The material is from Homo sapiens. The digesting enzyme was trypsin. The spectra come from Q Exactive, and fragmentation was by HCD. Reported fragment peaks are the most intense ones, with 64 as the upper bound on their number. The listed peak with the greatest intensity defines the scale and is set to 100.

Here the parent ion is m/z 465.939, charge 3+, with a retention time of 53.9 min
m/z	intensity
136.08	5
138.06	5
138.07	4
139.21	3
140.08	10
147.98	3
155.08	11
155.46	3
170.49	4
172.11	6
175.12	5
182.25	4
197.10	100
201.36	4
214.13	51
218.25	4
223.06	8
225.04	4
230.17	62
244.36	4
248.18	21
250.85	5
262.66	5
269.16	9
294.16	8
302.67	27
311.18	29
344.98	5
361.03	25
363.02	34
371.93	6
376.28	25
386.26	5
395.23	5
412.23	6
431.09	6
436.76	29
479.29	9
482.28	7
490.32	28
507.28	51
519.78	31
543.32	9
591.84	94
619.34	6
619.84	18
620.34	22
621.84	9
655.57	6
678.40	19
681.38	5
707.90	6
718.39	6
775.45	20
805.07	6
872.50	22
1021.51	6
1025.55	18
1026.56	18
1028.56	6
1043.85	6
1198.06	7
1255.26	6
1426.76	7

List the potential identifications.
GRPGRPPSTNK[TMT6plex]
How sure: 99%

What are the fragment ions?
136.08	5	none
138.06	5	none
138.07	4	none
139.21	3	none
140.08	10	none
147.98	3	none
155.08	11	internal PG
155.46	3	none
170.49	4	none
172.11	6	none
175.12	5	none
182.25	4	none
197.10	100	b2-NH3
201.36	4	none
214.13	51	b2
218.25	4	none
223.06	8	none
225.04	4	none
230.17	62	intact tag
244.36	4	none
248.18	21	none
250.85	5	none
262.66	5	b5++
269.16	9	none
294.16	8	b3-NH3
302.67	27	b6-NH3++
311.18	29	b3
344.98	5	none
361.03	25	none
363.02	34	none
371.93	6	none
376.28	25	y1
386.26	5	none
395.23	5	none
412.23	6	none
431.09	6	none
436.76	29	y6++
479.29	9	none
482.28	7	none
490.32	28	y2
507.28	51	b5-NH3
519.78	31	none
543.32	9	y8++
591.84	94	y9++
619.34	6	none
619.84	18	none
620.34	22	none
621.84	9	none
655.57	6	none
678.40	19	y4
681.38	5	none
707.90	6	none
718.39	6	none
775.45	20	y5
805.07	6	none
872.50	22	y6
1021.51	6	none
1025.55	18	none
1026.56	18	none
1028.56	6	none
1043.85	6	none
1198.06	7	none
1255.26	6	none
1426.76	7	none

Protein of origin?
Cohesin subunit SA-1 (STAG1, Q8WVM7), residues 38 to 48.

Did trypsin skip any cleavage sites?
No.

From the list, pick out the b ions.
b2, b3 and b5.